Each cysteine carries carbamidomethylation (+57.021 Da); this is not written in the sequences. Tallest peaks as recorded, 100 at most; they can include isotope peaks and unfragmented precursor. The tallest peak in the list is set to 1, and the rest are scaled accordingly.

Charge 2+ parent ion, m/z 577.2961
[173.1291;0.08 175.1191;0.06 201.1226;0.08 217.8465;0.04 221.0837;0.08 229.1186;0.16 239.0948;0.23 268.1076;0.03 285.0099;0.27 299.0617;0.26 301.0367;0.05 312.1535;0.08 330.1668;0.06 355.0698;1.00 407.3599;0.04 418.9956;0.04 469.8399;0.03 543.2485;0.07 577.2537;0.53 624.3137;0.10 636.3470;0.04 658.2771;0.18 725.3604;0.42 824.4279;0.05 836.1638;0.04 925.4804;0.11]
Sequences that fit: {"LDTVTNTAYR": 0.99}
PTMs: none; Formula: C49H80N14O18; Precursor error: +0.1 ppm; Bonds covered: 5 of 9; Protein match: COP9 signalosome complex subunit 1 (csn-1, Q9GS00); Organism: Caenorhabditis elegans; Precursor neutral mass: 1152.578 Da; Residues the ladder does not order: L1-D2, N6-Y9
Interpreted peaks: y1 175.1191, y5 624.3137, y6 725.3604, y7 824.4279, y8 925.4804, b2 229.1186, b3 330.1668, b3-H2O 312.1535, a2 201.1226

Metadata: Organism(s): Caenorhabditis elegans. Conditions of this sample: material: whole worm lysate, RNA bait pulldown; time: gravid adult; medium: NGM plates with E. coli HB101. The proteins had been digested by trypsin. The instrument was Q Exactive. Fragment m/z values are singly charged equivalents where a charge could be assigned, and as recorded otherwise.